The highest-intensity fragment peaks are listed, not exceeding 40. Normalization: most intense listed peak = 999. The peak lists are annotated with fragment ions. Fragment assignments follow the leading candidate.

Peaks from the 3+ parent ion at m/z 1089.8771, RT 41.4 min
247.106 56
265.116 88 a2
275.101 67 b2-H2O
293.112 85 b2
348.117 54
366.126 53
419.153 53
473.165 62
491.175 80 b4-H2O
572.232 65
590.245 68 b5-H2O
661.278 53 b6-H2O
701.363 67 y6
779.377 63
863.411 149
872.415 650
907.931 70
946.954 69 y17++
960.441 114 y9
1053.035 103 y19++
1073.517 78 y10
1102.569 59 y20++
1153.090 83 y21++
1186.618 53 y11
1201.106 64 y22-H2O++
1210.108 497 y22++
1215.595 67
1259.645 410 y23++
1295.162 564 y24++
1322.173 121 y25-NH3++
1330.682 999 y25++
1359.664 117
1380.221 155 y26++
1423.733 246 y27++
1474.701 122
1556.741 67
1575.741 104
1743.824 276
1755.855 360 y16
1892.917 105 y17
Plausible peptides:
1) EYESVAAVNTVVLHPNQTELISGDQNGNIR [99%]
Modifications: none
Chemical formula: C139H223N41O50
Calculated monoisotopic mass: 3266.6167 Da
Error: -2.2 ppm
Explained intensity: 69%
Backbone bonds with an ion: 16 of 29
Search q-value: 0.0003
Precursor neutral mass: 3266.609 Da
Order taken from the database: E1-Y2, V12-L13, P15-E19, S22-D24, Q25-R30

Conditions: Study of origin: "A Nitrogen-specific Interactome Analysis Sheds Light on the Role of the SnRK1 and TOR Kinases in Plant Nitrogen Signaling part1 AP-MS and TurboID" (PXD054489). The biological source of the sample is Arabidopsis thaliana. Recorded for this sample: strain: PSB-D cell culture; material: cell suspension culture cells. Digest: trypsin. The instrument in this experiment was Q Exactive.